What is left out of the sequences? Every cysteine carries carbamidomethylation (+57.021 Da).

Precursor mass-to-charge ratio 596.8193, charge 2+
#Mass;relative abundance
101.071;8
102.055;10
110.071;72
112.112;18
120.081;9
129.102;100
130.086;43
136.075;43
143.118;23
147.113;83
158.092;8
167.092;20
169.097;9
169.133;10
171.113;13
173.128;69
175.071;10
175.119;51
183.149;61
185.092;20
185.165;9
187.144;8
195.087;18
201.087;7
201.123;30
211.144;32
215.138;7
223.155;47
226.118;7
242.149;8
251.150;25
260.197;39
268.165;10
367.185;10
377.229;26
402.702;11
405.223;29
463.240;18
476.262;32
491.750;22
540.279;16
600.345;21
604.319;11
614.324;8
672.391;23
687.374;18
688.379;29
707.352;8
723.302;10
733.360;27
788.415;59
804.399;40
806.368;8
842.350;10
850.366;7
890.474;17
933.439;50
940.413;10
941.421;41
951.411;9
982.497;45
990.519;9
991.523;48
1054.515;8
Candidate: none found
Observed mass: 1191.624 Da

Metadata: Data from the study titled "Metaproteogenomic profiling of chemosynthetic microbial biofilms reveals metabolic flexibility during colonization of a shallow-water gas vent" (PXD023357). Metaproteogenomic study of filamentous chemosynthetic microbial biofilms at a shallow-water CO2/H2S gas vent, comparing a young biofilm (grown 4 days on glass slides) with an established filament community on rocks. One sample of each stage was analysed by label-free metaproteomics, with metagenomes used for protein identification. Sample details: organism: microbial mat metagenome (Epsilon- and Gammaproteobacteria); material: filamentous microbial biofilm; setting: shallow-water marine gas vent, about 3 m depth; extract: total protein, Laemmli buffer and urea, in-gel trypsin digest; method: label-free nanoLC-MS/MS, C18, Q Exactive HF, data-dependent acquisition. The proteins had been digested by trypsin.